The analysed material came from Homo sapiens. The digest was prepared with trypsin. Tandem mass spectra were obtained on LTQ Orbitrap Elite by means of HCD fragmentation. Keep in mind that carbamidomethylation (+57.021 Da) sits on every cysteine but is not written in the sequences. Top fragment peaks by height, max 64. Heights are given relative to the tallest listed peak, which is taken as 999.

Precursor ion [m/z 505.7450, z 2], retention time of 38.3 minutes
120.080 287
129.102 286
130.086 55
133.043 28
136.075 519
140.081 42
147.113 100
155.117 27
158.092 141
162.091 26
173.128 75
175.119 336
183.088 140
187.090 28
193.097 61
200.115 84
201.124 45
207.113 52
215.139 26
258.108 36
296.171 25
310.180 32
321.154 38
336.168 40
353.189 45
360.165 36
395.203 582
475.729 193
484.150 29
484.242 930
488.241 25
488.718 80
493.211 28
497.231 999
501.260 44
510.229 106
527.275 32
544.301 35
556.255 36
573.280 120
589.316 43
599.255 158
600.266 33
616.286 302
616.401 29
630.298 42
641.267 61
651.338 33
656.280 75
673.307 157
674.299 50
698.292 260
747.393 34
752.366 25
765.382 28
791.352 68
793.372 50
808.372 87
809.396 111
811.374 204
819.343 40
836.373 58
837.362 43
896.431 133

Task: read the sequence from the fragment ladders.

The precursor m/z of 505.7450 at charge 2+ translates to a neutral mass of 1009.475 Da.

y ladder (C-terminus first), start = water + proton (19.018):
y1 175.119: +156.101 = R
y3 395.203: +220.084 = possibly G + Y (order not shown)
y4 510.229: +115.026 = D
y5 641.267: +131.038 = M
y6 698.292: +57.025 = G
y7 811.374: +113.082 = L/I
Taking the last y ion from MH+ leaves 199.11 = possibly A + Q (order not shown)

Beginning at a proton (1.007), read the b ions from the N-terminus:
b(n) 200.115: +199.108 = possibly A + Q (order not shown)
b(n) 501.260: +301.145 = a gap (residues unknown)
b(n) 616.286: +115.026 = D
b(n) 673.307: +57.021 = G
b(n) 836.373: +163.066 = Y
Remainder from the last b ion to MH+ minus water: 156.10 = R

Result: <gap 199.108>LGMDGYR, incomplete where a mass is shown. Any L could be I.

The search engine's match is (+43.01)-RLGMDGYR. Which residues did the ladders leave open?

- (+43.01)-R: calculated 199.107, observed 199.108
Whole peptide: calculated 1009.476 Da, measured 1009.475.

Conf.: fairly confident
Matched peaks:
* 136.08 = imm(Y)
* 158.09 = y1-NH3
* 175.12 = y1
* 200.12 = b1
* 296.17 = b2-NH3
* 321.15 = y2-NH3
* 353.19 = b3-NH3
* 395.20 = y3
* 497.23 = prec-NH3²⁺
* 501.26 = b4
* 510.23 = y4
* 599.26 = b5-NH3
* 616.29 = b5
* 641.27 = y5
* 656.28 = b6-NH3
* 673.31 = b6
* 698.29 = y6
* 793.37 = y7-H2O
* 808.37 = a7
* 811.37 = y7
* 819.34 = b7-NH3
* 836.37 = b7